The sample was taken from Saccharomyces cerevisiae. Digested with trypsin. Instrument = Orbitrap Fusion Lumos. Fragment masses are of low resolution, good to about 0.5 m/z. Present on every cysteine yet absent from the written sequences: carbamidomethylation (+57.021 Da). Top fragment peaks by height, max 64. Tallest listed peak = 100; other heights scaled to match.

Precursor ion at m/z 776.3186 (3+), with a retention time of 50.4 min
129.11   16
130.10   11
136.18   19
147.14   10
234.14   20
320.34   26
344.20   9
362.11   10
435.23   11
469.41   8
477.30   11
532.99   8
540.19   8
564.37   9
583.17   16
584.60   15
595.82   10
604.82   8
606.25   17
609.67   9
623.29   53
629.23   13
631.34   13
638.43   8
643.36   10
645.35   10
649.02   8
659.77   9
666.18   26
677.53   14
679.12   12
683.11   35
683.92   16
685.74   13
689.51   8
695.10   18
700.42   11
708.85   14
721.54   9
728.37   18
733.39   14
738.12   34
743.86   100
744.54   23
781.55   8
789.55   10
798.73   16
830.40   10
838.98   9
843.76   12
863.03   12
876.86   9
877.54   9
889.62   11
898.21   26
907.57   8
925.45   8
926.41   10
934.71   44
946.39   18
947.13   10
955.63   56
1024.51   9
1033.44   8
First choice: S(ph)IHDESNFERSDSHEDQSK
Probability: 0.95
Monoisotopic mass: 2325.9135 Da
Backbone bonds with an ion: 9 of 18
Protein's organism: Saccharomyces cerevisiae
Precursor neutral mass: 2325.934 Da
Residues whose order the peaks leave open: S1-H3, E5-F8, E9-D12, S13-H14
Peak assignments: y1 147.14, y2 234.14, y3 362.11, y4 477.30, y5 606.25, y7 830.40, y11(2+) 659.77, y15(2+) 898.21, y16(2+) 955.63, b4 532.99, y1-H2O 129.11, y3-H2O 344.20, b4-H3PO4 435.23, b12-H3PO4(2+) 700.42, b15-H3PO4(2+) 876.86, b16-H3PO4(2+) 934.71, b16-H3PO4(3+) 623.29, y17(3+) or b11-H2O(2+) 683.11, p-H3PO4(3+) 743.86